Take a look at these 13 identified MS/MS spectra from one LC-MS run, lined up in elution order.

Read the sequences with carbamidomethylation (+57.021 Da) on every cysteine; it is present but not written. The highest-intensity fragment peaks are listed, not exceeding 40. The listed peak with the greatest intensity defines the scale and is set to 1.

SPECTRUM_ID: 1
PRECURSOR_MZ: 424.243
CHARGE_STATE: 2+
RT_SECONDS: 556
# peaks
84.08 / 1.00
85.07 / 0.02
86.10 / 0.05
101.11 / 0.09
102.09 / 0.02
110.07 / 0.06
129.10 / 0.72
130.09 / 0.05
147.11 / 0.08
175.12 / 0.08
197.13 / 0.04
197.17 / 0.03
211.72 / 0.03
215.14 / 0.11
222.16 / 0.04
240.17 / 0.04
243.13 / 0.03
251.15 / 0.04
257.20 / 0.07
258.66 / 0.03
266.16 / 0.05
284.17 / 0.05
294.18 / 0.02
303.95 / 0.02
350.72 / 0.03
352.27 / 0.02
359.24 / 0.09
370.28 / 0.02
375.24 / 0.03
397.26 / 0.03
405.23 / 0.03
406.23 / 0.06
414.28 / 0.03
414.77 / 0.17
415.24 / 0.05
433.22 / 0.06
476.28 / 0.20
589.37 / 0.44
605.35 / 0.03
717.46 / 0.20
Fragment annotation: 84.08 is K-NH3 immonium; 86.10 is L/I immonium; 101.11 is K immonium; 110.07 is H immonium; 129.10 is y1-H2O; 130.09 is y1-NH3; 147.11 is y1; 215.14 is a2; 243.13 is b2; 266.16 is y2-H2O; 284.17 is y2; 397.26 is y3; 415.24 is parent-H2O²⁺; 433.22 is b4-H2O; 605.35 is y5
Likeliest peptide: ELAHIHK
Est. probability: 0.90
Modifications: none
Probable second peptide in the scan: KKLTSLR (2+, m/z 423.28): 175.12 is y1; 257.20 is b2; 370.28 is b3; 375.24 is y3; 476.28 is y4; 589.37 is y5; 717.46 is y6

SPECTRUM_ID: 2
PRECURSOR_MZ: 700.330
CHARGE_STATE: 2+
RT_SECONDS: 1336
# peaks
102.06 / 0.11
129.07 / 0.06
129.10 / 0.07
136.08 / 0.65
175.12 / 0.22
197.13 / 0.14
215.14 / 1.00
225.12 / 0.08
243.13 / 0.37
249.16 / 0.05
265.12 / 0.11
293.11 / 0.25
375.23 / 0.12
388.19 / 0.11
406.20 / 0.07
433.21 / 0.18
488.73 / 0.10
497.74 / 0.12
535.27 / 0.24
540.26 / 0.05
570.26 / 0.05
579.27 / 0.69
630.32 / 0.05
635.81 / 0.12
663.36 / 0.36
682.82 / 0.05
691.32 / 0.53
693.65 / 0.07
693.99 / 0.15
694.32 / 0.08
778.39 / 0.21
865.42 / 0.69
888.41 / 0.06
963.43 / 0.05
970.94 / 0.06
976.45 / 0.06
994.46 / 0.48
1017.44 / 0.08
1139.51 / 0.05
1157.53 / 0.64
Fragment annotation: 102.06 is a1; 136.08 is Y immonium; 175.12 is y1; 215.14 is a2; 225.12 is b2-H2O; 243.13 is b2; 265.12 is int. YE-CO; 293.11 is int. YE; 375.23 is y3; 388.19 is b3-H2O; 406.20 is b3; 433.21 is y7²⁺; 488.73 is y8-H2O²⁺; 497.74 is y8²⁺; 535.27 is y4; 570.26 is y9-H2O²⁺; 579.27 is y9²⁺; 635.81 is y10²⁺; 663.36 is y5; 691.32 is parent-H2O²⁺; 778.39 is y6; 865.42 is y7; 976.45 is y8-H2O; 994.46 is y8; 1139.51 is y9-H2O; 1157.53 is y9
Likeliest peptide: EIYESDKCSIR
Est. probability: 0.99
Modifications: only the fixed ones

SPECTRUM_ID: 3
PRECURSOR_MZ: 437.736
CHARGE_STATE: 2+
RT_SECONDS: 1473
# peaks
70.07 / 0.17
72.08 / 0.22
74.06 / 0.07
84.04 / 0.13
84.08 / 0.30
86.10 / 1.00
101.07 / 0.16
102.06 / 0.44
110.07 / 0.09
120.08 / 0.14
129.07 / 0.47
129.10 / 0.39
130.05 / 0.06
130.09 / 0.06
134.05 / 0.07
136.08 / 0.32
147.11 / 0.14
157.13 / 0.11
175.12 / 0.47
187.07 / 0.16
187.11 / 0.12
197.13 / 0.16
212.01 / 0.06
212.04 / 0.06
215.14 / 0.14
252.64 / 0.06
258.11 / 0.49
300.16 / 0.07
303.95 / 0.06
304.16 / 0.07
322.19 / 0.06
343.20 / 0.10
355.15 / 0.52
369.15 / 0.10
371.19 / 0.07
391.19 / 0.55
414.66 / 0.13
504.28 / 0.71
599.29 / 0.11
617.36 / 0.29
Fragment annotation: 84.04 is E-H2O immonium; 86.10 is L/I immonium; 101.07 is a2; 102.06 is E immonium; 129.07 is b2; 175.12 is y1; 187.07 is int. GE; 252.64 is y4²⁺; 258.11 is b3; 300.16 is int. GEI; 304.16 is y2; 343.20 is a4; 371.19 is b4; 391.19 is y3; 504.28 is y4; 617.36 is y5
Likeliest peptide: AGEILSER
Est. probability: 0.99
Modifications: none

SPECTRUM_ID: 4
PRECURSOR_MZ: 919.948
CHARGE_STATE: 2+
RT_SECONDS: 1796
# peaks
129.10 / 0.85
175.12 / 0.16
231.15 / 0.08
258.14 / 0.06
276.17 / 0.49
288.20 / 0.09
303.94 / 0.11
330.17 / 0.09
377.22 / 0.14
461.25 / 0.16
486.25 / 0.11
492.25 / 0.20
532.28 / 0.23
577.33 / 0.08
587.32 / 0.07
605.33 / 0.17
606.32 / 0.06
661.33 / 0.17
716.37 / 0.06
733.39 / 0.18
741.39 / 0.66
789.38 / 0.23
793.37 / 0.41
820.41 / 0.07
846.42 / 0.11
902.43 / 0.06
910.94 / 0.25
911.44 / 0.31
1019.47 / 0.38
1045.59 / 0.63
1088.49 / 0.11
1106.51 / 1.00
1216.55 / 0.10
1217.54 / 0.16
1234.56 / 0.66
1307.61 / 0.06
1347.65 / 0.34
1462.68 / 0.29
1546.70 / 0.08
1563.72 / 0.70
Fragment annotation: 175.12 is y1; 276.17 is b2; 330.17 is int. TDL; 377.22 is b3; 461.25 is y5; 492.25 is b4; 532.28 is y6; 577.33 is a5; 587.32 is b5-H2O; 605.33 is b5; 661.33 is y7; 716.37 is b6-NH3; 733.39 is b6; 789.38 is y8; 846.42 is y16²⁺; 910.94 is parent-H2O²⁺; 911.44 is parent-NH3²⁺; 1019.47 is y10; 1088.49 is y11-H2O; 1106.51 is y11; 1216.55 is y12-H2O; 1217.54 is y12-NH3; 1234.56 is y12; 1307.61 is b11; 1347.65 is y13; 1462.68 is y14; 1546.70 is y15-NH3; 1563.72 is y15
Likeliest peptide: FKTDLQSTEQEAGGTAR
Est. probability: 0.99
Modifications: none

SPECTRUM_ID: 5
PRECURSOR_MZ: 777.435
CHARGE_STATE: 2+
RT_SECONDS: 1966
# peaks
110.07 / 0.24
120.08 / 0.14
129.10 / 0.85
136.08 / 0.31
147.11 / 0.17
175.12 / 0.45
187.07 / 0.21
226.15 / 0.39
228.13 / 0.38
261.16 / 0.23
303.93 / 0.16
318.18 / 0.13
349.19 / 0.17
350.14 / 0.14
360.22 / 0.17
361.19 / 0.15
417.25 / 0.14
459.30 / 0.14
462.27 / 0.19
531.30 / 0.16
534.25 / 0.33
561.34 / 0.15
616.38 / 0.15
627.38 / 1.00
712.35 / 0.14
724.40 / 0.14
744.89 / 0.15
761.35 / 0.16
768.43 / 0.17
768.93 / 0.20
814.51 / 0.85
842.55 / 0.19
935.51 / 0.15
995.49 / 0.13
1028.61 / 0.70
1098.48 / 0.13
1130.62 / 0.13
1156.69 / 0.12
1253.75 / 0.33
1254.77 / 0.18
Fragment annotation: 175.12 is y1; 616.38 is y5; 627.38 is y11²⁺; 768.43 is parent-H2O²⁺; 768.93 is parent-NH3²⁺; 842.55 is y7; 1028.61 is y9; 1156.69 is y10; 1253.75 is y11
Likeliest peptide: GGGEPKGELLEAIKR
Est. probability: 0.90
Modifications: none

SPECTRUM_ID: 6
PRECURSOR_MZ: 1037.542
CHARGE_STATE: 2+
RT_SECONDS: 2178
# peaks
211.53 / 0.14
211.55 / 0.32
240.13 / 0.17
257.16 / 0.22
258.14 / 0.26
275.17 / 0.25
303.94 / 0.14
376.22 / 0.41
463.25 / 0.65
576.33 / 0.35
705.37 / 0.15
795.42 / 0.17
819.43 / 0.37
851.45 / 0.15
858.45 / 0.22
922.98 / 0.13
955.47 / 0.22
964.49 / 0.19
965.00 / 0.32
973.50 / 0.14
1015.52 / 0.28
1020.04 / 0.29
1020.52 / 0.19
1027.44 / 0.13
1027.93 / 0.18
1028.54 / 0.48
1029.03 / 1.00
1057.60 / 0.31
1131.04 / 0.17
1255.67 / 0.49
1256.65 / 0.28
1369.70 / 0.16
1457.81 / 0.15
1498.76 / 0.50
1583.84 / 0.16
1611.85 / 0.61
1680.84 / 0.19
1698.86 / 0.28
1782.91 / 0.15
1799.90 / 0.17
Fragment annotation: 257.16 is y2-H2O; 258.14 is y2-NH3; 275.17 is y2; 376.22 is y3; 463.25 is y4; 576.33 is y5; 705.37 is y6; 819.43 is y7; 858.45 is y14²⁺; 922.98 is y15²⁺; 955.47 is b16-H2O²⁺; 964.49 is b16²⁺; 965.00 is b16²⁺ isotope; 1028.54 is parent-H2O²⁺; 1029.03 is parent-NH3²⁺; 1255.67 is b10; 1369.70 is b11; 1457.81 is y12; 1498.76 is b12; 1583.84 is a13; 1611.85 is b13; 1680.84 is b14-H2O; 1698.86 is b14; 1782.91 is b15-NH3; 1799.90 is b15
Likeliest peptide: TKEEEQQRLINELSTQK
Est. probability: 0.95
Alternatives: KTEEEQQRLINELSTQK [0.05]
Modifications: none

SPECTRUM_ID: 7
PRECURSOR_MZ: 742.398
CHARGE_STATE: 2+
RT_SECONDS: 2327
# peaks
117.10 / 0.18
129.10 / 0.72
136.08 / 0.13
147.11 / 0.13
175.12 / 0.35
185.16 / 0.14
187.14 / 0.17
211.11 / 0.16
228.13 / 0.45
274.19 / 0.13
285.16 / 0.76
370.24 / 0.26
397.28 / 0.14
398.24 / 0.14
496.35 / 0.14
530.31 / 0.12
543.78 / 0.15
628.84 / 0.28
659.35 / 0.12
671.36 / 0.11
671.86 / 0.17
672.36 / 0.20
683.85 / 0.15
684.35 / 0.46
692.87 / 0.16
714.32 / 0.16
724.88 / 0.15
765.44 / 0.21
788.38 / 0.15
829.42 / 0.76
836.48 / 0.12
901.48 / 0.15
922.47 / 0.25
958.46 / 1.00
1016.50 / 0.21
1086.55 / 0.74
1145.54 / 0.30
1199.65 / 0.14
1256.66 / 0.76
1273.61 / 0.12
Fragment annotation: 136.08 is Y immonium; 175.12 is y1; 211.11 is b2-NH3; 228.13 is b2; 285.16 is b3; 370.24 is a4; 398.24 is b4; 543.78 is y9²⁺; 628.84 is y11²⁺; 671.36 is y5; 683.85 is y12-H2O²⁺; 684.35 is y12-NH3²⁺; 692.87 is y12²⁺; 829.42 is y7; 958.46 is y8; 1086.55 is y9; 1199.65 is y10; 1256.66 is y11
Likeliest peptide: VQGLKEGTSYVFR
Est. probability: 0.99
Modifications: none

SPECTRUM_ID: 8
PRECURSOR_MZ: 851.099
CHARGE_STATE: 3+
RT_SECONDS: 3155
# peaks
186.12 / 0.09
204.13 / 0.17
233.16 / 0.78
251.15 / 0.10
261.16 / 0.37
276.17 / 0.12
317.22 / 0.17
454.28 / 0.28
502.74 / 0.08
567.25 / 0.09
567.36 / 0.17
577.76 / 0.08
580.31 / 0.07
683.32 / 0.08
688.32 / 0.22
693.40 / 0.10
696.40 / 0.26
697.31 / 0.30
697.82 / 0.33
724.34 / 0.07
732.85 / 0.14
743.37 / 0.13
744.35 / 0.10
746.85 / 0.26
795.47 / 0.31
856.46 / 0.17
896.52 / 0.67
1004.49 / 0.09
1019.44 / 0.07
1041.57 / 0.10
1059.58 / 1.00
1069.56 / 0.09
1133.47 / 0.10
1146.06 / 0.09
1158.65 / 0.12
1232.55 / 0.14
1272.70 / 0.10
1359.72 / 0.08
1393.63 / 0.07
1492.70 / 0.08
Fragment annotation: 186.12 is y2-H2O; 204.13 is y2; 233.16 is a2; 251.15 is int. LH; 261.16 is b2; 276.17 is int. FK; 317.22 is y3; 454.28 is y4; 502.74 is b8²⁺; 567.36 is y5; 688.32 is b12-H2O²⁺; 696.40 is y6; 697.31 is b12²⁺; 746.85 is b13²⁺; 795.47 is y7; 896.52 is y8; 1004.49 is b8; 1041.57 is y9-H2O; 1059.58 is y9; 1146.06 is y20²⁺; 1158.65 is y10; 1272.70 is y11; 1359.72 is y12; 1393.63 is b12; 1492.70 is b13
Likeliest peptide: FIFKESHDSTSNVYTVELHIGK
Est. probability: 0.99
Modifications: none

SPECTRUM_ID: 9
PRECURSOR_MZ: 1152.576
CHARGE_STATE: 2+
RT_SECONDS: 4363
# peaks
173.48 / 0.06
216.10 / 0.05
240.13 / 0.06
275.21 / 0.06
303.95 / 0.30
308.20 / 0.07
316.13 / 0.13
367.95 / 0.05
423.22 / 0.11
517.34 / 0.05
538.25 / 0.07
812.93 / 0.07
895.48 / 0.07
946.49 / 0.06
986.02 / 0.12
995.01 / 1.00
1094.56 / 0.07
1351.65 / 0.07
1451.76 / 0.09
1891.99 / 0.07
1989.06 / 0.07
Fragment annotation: 275.21 is y2; 308.20 is int. PPL; 316.13 is b2; 423.22 is int. PPLD; 517.34 is y4; 895.48 is y7; 946.49 is y17²⁺; 986.02 is y18-H2O²⁺; 995.01 is y18²⁺; 1451.76 is y13; 1891.99 is y17
Likeliest peptide: WEPPLDDGGSEIINYTLEKK
Est. probability: 0.90
Modifications: none

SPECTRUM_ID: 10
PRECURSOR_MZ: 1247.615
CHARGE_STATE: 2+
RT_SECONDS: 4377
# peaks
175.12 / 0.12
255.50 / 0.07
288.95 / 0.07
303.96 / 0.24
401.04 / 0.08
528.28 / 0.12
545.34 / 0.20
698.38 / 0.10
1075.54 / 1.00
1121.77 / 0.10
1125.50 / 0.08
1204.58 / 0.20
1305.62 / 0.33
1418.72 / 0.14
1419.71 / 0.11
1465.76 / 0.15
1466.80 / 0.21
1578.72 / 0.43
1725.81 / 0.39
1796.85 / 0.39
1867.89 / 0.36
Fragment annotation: 175.12 is y1; 545.34 is y5; 698.38 is b8; 1075.54 is y11; 1204.58 is y12; 1305.62 is y13; 1418.72 is y14; 1419.71 is b14; 1578.72 is y15; 1725.81 is y16; 1796.85 is y17; 1867.89 is y18
Likeliest peptide: VASGQALAAFCLTEPSSGSDVASIR
Est. probability: 0.90
Modifications: only the fixed ones

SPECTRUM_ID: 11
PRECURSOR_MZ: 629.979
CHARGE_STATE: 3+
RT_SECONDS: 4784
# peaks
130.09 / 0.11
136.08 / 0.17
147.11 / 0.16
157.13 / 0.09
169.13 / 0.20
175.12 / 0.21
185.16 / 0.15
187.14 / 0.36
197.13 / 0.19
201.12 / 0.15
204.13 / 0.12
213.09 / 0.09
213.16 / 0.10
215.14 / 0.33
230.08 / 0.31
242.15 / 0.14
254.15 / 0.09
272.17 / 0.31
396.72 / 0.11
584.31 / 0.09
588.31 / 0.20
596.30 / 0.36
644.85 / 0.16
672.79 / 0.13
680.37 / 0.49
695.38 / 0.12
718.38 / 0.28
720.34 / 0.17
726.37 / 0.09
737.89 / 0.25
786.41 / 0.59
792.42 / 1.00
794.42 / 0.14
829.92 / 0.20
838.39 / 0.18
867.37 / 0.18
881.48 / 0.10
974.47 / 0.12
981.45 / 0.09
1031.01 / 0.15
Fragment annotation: 175.12 is y1; 230.08 is b2; 588.31 is y9²⁺; 644.85 is y10²⁺; 680.37 is y11²⁺; 737.89 is y12²⁺; 786.41 is y13²⁺; 829.92 is y14²⁺
Likeliest peptide: DNSPDALSSWEELLRR
Est. probability: 0.90
Modifications: none
Probable second peptide in the scan: LAMQEFM[Oxidation]ILPVGASSFK (3+, m/z 628.99): 147.11 is y1; 596.30 is y6; 695.38 is y7; 720.34 is b6; 792.42 is y8

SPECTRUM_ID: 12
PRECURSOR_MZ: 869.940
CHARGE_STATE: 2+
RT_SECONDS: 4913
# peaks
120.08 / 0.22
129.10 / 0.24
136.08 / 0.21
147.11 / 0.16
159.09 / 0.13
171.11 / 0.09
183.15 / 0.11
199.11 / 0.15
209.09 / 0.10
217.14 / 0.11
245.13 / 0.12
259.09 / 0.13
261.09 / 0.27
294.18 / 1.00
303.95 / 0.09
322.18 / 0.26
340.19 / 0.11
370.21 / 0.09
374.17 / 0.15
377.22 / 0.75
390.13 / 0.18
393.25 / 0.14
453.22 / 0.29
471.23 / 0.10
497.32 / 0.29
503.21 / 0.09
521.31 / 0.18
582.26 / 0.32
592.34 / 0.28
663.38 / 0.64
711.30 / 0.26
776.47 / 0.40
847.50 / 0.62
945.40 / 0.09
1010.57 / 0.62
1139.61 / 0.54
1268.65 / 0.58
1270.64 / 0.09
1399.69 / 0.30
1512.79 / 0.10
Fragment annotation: 120.08 is F immonium; 129.10 is y1-H2O; 136.08 is Y immonium; 147.11 is y1; 199.11 is a2; 209.09 is b2-H2O; 217.14 is int. LM-CO; 245.13 is int. LM; 259.09 is int. EE; 261.09 is int. ME; 294.18 is y2; 322.18 is b3-H2O; 340.19 is b3; 370.21 is int. AAQV; 374.17 is int. LME; 390.13 is int. MEE; 393.25 is y3; 453.22 is b4-H2O; 471.23 is b4; 503.21 is int. LMEE; 521.31 is y4; 582.26 is b5-H2O; 592.34 is y5; 663.38 is y6; 711.30 is b6-H2O; 776.47 is y7; 847.50 is y8; 945.40 is b8-H2O; 1010.57 is y9; 1139.61 is y10; 1268.65 is y11; 1399.69 is y12
Likeliest peptide: EPLMEEYAIAAQVFK
Est. probability: 0.99
Modifications: none

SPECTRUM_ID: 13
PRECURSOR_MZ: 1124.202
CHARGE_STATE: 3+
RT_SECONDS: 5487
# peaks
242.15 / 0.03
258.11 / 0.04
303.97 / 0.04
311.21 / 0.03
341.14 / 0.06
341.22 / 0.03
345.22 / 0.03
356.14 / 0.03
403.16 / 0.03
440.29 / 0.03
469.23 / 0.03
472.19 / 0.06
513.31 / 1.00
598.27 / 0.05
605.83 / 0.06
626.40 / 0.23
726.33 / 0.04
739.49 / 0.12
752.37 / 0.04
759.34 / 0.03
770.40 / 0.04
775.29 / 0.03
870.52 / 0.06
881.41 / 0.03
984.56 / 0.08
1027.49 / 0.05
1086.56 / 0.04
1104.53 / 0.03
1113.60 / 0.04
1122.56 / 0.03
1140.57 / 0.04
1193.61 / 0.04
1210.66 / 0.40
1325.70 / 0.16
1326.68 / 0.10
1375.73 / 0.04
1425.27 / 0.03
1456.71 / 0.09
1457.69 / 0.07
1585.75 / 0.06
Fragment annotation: 242.15 is int. QL; 258.11 is int. EQ; 341.14 is int. PEN; 345.22 is y3; 356.14 is int. PEE; 403.16 is int. CEL; 469.23 is int. PEEL; 472.19 is int. PENM; 513.31 is y5; 598.27 is int. PEELE; 605.83 is y11²⁺; 626.40 is y6; 726.33 is int. PEELEQ; 739.49 is y7; 752.37 is b7-H2O; 770.40 is b7; 870.52 is y8; 881.41 is b8-H2O; 984.56 is y9; 1027.49 is b9; 1113.60 is y10; 1122.56 is b10-H2O; 1140.57 is b10; 1193.61 is y11-NH3; 1210.66 is y11; 1325.70 is y12; 1456.71 is y13; 1585.75 is y14
Likeliest peptide: TLSPEELEQLDCELQEMDPENMLLPAGLR
Est. probability: 0.99
Modifications: only the fixed ones

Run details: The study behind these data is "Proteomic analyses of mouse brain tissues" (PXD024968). The sample was prepared from Mus musculus. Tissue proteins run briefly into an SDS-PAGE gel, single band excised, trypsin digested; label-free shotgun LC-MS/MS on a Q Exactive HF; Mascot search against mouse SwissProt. Cleaved with trypsin. Fragmentation was carried out by HCD, with Q Exactive HF as the instrument.